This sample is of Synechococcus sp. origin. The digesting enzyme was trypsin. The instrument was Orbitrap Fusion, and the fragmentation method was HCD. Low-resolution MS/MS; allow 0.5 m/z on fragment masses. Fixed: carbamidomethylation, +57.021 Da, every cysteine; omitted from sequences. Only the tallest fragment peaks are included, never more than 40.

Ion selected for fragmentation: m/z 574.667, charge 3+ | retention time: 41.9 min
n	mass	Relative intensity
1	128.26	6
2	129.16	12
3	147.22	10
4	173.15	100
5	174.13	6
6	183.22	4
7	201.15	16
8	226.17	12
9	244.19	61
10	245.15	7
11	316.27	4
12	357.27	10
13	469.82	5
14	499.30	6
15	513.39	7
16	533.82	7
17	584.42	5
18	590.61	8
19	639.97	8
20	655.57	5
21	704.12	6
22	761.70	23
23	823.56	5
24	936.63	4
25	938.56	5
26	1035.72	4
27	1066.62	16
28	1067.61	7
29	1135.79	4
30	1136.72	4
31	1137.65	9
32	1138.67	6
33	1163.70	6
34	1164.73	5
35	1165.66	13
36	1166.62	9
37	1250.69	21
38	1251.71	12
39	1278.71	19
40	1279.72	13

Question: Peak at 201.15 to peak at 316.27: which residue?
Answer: The peaks are 115.12 apart, matching aspartate (D) with residue mass 115.03.

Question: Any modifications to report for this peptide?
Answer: No, none.

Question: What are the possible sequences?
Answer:
1. SLDQVRPISAAAGVLPK | 0.99

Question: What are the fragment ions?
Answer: 147.22 y1, 244.19 y2, 357.27 y3, 513.39 y5, 584.42 y6, 655.57 y7, 590.61 y12^2, 1278.71 y13, 639.97 y13^2, 704.12 y14^2, 469.82 y14^3, 761.70 y15^2, 201.15 b2, 316.27 b3, 1067.61 b10, 1138.67 b11, 129.16 y1-H2O, 226.17 y2-H2O, 183.22 b2-H2O, 173.15 a2, 1279.72 y13 iso1

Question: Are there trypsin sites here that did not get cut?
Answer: No.